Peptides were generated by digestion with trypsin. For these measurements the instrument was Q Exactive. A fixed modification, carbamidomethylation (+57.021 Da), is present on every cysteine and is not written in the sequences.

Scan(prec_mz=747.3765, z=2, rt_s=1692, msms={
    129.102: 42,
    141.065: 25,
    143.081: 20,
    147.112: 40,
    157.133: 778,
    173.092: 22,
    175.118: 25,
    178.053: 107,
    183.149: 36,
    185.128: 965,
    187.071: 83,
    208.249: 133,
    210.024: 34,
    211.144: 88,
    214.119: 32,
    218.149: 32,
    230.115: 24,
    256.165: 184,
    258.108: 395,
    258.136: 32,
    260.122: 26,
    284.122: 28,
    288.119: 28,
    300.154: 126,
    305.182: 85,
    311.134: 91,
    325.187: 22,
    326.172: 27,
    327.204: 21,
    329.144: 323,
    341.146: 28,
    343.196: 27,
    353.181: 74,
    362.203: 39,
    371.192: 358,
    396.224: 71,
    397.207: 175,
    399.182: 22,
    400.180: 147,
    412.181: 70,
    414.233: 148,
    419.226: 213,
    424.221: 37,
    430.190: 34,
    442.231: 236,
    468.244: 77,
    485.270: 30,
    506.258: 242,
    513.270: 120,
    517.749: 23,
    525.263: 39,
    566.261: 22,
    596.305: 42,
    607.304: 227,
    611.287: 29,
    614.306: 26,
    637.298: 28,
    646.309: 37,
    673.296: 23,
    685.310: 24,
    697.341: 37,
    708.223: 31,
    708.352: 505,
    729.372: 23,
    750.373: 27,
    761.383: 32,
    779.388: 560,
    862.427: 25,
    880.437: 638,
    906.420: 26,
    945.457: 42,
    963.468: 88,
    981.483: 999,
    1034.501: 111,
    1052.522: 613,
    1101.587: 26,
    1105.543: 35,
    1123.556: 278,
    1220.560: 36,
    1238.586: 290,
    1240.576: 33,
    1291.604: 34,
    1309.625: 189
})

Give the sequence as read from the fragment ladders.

Converting the precursor at m/z 747.3765 (2+) to neutral mass gives 1492.738 Da.

y series from the C-terminal end, starting value H2O + H+ (19.018):
y1 147.112: +128.094 = K
y2 218.149: +71.037 = A
y3 305.182: +87.033 = S
y4 362.203: +57.021 = G
y5 419.226: +57.023 = G
y6 506.258: +87.032 = S
y7 607.304: +101.046 = T
y8 708.352: +101.048 = T
y9 779.388: +71.036 = A
y10 880.437: +101.049 = T
y11 981.483: +101.046 = T
y12 1052.522: +71.039 = A
y13 1123.556: +71.034 = A
y14 1238.586: +115.030 = D
y15 1309.625: +71.039 = A
The whole peptide (MH+) lies 184.12 above the last y ion, matching tentatively A + L/I, order unknown

b ladder, read from the N-terminal end, beginning with a proton (1.007):
b2 185.128: +184.121 = tentatively A + L/I, order unknown
b3 256.165: +71.037 = A
b4 371.192: +115.027 = D
b5 442.231: +71.039 = A
b6 513.270: +71.039 = A

Together the steps give [gap 184.121]ADAATTATTSGGSAK, with each open stretch written as its mass.

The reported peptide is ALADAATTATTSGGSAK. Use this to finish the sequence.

AL accounts for the 184.121 gap (calc. 184.121).
Its calculated mass is 1492.737 Da, and the precursor gives 1492.738.

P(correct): 99%
Peak annotations:
| m/z | ion |
|---|---|
| 129.102 | y1-H2O |
| 143.081 | int(AA) |
| 147.112 | y1 |
| 157.133 | a2 |
| 173.092 | int(AT) |
| 185.128 | b2 |
| 187.071 | int(AD) |
| 218.149 | y2 |
| 256.165 | b3 |
| 258.108 | int(ADA) |
| 300.154 | int(LAD) |
| 305.182 | y3 |
| 329.144 | int(ADAA) |
| 343.196 | a4 |
| 353.181 | b4-H2O |
| 362.203 | y4 |
| 371.192 | b4 |
| 414.233 | a5 |
| 419.226 | y5 |
| 424.221 | b5-H2O |
| 442.231 | b5 |
| 485.270 | a6 |
| 506.258 | y6 |
| 513.270 | b6 |
| 596.305 | b7-H2O |
| 607.304 | y7 |
| 611.287 | y14-NH3++ |
| 646.309 | y15-H2O++ |
| 708.352 | y8 |
| 761.383 | y9-H2O |
| 779.388 | y9 |
| 862.427 | y10-H2O |
| 880.437 | y10 |
| 963.468 | y11-H2O |
| 981.483 | y11 |
| 1052.522 | y12 |
| 1105.543 | y13-H2O |
| 1123.556 | y13 |
| 1238.586 | y14 |
| 1291.604 | y15-H2O |
| 1309.625 | y15 |